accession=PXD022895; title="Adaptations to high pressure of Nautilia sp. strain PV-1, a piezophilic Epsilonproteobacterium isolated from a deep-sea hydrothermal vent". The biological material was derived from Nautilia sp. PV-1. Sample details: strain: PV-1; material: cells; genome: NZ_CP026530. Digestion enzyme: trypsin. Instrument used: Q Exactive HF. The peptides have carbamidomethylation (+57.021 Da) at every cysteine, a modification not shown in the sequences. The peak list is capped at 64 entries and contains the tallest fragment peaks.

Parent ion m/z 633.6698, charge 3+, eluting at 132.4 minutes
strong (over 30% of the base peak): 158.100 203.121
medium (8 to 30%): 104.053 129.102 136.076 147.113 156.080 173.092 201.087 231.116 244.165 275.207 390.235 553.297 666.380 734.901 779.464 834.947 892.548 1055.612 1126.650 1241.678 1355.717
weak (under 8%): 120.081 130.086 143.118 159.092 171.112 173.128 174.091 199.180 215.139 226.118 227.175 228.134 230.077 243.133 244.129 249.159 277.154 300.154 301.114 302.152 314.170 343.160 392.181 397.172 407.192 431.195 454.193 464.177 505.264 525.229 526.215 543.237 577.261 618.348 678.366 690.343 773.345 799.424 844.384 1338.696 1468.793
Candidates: {"MVAELNDAYILLYDKK": "very strong"}
PTMs: none | Formula: C87H139N19O26S | Error: +0.9 ppm | Matched intensity: 85% | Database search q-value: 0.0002 | Protein match: Chaperonin GroEL (groEL, B9L698) | Location: 211-226
Identified fragments: y1 = 147.113, y2 = 275.207, y3 = 390.235, y4 = 553.297, y4++ = 277.154, y5 = 666.380, y6 = 779.464, y7 = 892.548, y8 = 1055.612, y9 = 1126.650, y10 = 1241.678, y11 = 1355.717, y11++ = 678.366, y12 = 1468.793, y12++ = 734.901, y13++ = 799.424, y14++ = 834.947, b2 = 231.116, b3 = 302.152, b4 = 431.195, b7 = 773.345, b8 = 844.384, y1-H2O = 129.102, y1-NH3 = 130.086, y11-NH3 = 1338.696, a2 = 203.121, internal VA-CO = 143.118, internal VA = 171.112, internal AE-CO = 173.092, internal IL-CO = 199.180, internal AE = 201.087, internal EL-CO = 215.139, internal IL = 227.175, internal LN = 228.134, internal ND = 230.077, internal EL = 243.133, internal DK = 244.129, internal VAE = 300.154, internal NDA = 301.114, internal AEL = 314.170, internal LND = 343.160, internal LYD = 392.181, internal YDK = 407.192, internal NDAY = 464.177, internal LLYD = 505.264, imm(M) = 104.053, imm(Y) = 136.076